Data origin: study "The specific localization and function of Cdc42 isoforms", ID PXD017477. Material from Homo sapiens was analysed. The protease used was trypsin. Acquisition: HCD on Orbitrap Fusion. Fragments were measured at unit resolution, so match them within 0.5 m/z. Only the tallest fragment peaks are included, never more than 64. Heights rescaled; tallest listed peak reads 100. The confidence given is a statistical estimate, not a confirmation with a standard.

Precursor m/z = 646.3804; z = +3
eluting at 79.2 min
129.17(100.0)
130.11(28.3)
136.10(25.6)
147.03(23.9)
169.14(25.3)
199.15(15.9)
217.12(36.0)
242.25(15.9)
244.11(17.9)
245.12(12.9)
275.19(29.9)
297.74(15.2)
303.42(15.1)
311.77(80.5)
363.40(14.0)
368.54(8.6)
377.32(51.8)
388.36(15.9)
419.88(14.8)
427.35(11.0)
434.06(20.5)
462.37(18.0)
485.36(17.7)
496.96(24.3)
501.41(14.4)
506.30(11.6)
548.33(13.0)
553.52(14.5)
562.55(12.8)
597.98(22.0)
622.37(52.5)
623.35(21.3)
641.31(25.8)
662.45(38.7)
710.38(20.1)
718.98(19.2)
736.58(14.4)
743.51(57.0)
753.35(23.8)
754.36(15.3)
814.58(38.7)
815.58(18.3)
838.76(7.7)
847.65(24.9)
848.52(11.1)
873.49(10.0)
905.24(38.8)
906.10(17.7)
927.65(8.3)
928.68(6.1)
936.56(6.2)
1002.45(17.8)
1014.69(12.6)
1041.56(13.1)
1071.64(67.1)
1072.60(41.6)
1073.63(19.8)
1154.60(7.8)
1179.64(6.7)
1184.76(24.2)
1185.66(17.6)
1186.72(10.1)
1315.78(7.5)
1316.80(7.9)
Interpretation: KDGALHMIGSLAEILLKK
Probability correct: 0.99
Modified residues: none
Precursor error: +0.7 ppm
Matched intensity: 67%
Backbone bonds with an ion: 15 of 17
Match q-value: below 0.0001
Protein: Importin-7 (IPO7, O95373)
Protein positions: 429-446
Organism: Homo sapiens
Labelled peaks: 129.17 (y1-H2O+) | 147.03 (y1+) | 244.11 (b2+) | 275.19 (y2+) | 311.77 (b6++) | 377.32 (b7++) | 388.36 (y3+) | 462.37 (b9++) | 485.36 (b5+) | 496.96 (b10-H2O++) | 501.41 (y4+) | 553.52 (b11-H2O++) | 562.55 (b11++) | 597.98 (b12++ or b17+++) | 622.37 (b6+) | 623.35 (b6+ M+1) | 662.45 (b13++) | 718.98 (b14++) | 743.51 (y6+) | 753.35 (b7+) | 814.58 (y7+) | 815.58 (y7+ M+1) | 838.76 (y16-H2O++) | 847.65 (y16++) | 905.24 (y17++) | 927.65 (y8+) | 928.68 (y8+ M+1) | 1014.69 (y9+) | 1071.64 (y10+) | 1072.60 (y10+ M+1) | 1184.76 (y11+) | 1185.66 (y11+ M+1) | 1315.78 (y12+)